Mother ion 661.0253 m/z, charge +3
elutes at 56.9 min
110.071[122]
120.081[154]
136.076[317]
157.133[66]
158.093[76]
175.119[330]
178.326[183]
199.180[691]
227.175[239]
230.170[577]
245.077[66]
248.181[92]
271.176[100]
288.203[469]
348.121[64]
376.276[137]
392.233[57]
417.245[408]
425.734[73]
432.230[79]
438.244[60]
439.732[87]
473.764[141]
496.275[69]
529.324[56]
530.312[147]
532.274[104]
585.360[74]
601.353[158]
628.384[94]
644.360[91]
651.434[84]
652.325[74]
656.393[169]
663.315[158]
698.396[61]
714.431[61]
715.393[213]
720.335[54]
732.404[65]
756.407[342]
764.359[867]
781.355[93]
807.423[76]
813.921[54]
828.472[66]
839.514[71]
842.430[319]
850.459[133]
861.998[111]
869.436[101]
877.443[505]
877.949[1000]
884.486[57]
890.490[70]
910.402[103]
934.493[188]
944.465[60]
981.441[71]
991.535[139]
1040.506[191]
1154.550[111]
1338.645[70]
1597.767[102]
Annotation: y13(2+) (877.949), y6 (764.359), a2 (199.180), intact tag (230.170), y7 (877.443), y2 (288.203), y3 (417.245), y10(2+) (756.407), y1 (175.119), y12(2+) (842.430), immonium Y (136.076), b2 (227.175), y8 (1040.506), y14(2+) (934.493), internal AGDK[TMT6plex] (601.353), y5 (663.315), internal GDK[TMT6plex] (530.312), y9 (1154.550), y4 (532.274), y13-17(2+) (869.436), y2-17 (271.176), internal GDK[TMT6plex]N (644.360), y1-17 (158.093), internal DE (245.077), internal TMD (348.121), y11(2+) (813.921)
Candidate: ILAGDK[TMT6plex]NYITMDELR
Certainty: 99%
Other possibilities: none found
Mods: a TMT 6/10/11-plex tag on K6; Chemical formula: C84[13C]4H146N21[15N]O27S; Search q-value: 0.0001; Residues whose order the peaks leave open: none

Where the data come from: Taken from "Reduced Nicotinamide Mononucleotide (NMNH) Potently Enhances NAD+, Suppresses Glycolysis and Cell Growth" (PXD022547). Sample from Homo sapiens. Recorded for this sample: material: cultured cells. The peptides come from proteins digested with trypsin. The peptide ions were fragmented by HCD; the mass spectrometer was Orbitrap Fusion Lumos.